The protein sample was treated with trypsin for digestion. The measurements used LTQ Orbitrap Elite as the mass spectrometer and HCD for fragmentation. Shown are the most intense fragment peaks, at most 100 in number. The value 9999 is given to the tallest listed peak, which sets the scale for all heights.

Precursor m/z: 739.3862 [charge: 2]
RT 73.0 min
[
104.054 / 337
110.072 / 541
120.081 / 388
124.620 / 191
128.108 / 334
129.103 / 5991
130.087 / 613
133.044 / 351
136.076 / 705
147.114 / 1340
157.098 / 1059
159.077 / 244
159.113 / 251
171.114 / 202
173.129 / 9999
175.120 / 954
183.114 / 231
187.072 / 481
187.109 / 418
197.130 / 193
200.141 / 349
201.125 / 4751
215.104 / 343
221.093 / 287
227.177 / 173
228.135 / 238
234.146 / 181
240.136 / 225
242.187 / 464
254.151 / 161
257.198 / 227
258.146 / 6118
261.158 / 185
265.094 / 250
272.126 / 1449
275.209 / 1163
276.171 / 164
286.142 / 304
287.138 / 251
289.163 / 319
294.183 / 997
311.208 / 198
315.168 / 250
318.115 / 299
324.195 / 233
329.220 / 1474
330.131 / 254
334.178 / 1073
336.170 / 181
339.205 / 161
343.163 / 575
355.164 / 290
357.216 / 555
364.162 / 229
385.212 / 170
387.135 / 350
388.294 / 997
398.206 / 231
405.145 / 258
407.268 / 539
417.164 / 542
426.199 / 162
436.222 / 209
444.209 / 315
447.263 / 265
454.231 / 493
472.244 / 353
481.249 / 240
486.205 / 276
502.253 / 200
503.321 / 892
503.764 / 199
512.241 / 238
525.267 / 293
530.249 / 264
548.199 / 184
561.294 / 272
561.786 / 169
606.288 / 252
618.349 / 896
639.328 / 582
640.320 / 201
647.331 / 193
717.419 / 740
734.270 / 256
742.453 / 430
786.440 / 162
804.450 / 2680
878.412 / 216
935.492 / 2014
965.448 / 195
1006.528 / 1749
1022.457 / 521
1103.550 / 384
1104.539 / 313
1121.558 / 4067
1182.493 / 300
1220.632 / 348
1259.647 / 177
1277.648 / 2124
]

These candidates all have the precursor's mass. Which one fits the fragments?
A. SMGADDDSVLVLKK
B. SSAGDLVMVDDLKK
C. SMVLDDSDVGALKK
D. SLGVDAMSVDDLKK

(D)

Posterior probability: 0.99
Fragment annotation:
imm M	104.05
y1-H2O	129.10
y1-NH3	130.09
y1	147.11
int. GV	157.10
int. DA-CO	159.08
int. SV-CO	159.11
int. LG	171.11
a2	173.13
b2-H2O	183.11
int. DA	187.07
int. SV	187.11
b2	201.13
int. VD	215.10
b3-H2O	240.14
int. LK	242.19
y2-H2O	257.20
b3	258.15
int. GVD	272.13
y2	275.21
int. VDA	286.14
int. DAM	318.12
a4	329.22
int. VDD	330.13
b4-H2O	339.21
int. GVDA	343.16
b4	357.22
int. LGVD	385.21
y3	388.29
int. DAMS	405.15
int. SVDD	417.16
b5-H2O	454.23
b5	472.24
y4	503.32
y9++	503.76
b6-H2O	525.27
y5	618.35
y12++	639.33
y6	717.42
y7-H2O	786.44
y7	804.45
y8	935.49
y9	1006.53
y10-H2O	1103.55
y10-NH3	1104.54
y10	1121.56
y11	1220.63
y12-H2O	1259.65
y12	1277.65